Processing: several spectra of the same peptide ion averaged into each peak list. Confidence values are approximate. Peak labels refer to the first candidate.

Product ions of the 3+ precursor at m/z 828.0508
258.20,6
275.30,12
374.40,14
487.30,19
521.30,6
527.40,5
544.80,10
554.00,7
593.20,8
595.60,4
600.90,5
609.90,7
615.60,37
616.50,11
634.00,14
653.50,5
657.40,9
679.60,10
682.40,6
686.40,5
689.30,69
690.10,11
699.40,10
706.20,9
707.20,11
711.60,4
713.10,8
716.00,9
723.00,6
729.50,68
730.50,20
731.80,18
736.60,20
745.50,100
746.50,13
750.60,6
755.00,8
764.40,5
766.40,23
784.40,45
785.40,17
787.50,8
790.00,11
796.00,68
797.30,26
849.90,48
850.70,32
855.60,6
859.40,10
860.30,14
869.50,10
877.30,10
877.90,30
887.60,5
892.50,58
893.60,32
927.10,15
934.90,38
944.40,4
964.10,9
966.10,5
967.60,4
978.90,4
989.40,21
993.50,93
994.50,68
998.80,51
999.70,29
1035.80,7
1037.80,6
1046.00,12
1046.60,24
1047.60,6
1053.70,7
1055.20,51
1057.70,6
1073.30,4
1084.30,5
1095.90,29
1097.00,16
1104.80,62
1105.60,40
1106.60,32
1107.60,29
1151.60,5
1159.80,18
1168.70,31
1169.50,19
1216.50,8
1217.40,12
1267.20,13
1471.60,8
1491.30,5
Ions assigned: y2 275.30, y3 374.40, y4 487.30, y6 615.60, y7 729.50, y8 892.50, y9 993.50, y10^2+ 554.00, y11^2+ 634.00, y15^2+ 849.90, b6 784.40, b10 1216.50, b12^2+ 745.50, b13^2+ 796.00, b14^2+ 877.30, b17^2+ 998.80, b18^2+ 1055.20, b19^2+ 1104.80, b20^2+ 1168.70, y2-NH3 258.20, y10-H2O^2+ 544.80, b6-H2O 766.40, b12-H2O 1471.60, b17-H2O^2+ 989.40, b18-H2O^2+ 1046.00, y6 isotope 616.50, y7 isotope 730.50, b6 isotope 785.40, y8 isotope 893.60, y9 isotope 994.50
Putative IDs:
1. ELHM[Oxidation]EQPGDYC[Carbamidomethyl]ITYNGALVQK [confident]
Chemical formula: C107H164N28O36S2 | Theoretical neutral mass: 2481.1304 Da | Cleavages seen: 11 of 20 | From protein: Sugar phosphatase YidA (yidA, P0A8Y5) | Location: 56-76 | Taxon: Escherichia coli | Order taken from the database: E1-Q6, P7-Y10, G16-A17

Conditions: This sample is of Escherichia coli origin. The peptide ions were fragmented by CID. The fragment scans are low resolution (about ±0.5 m/z).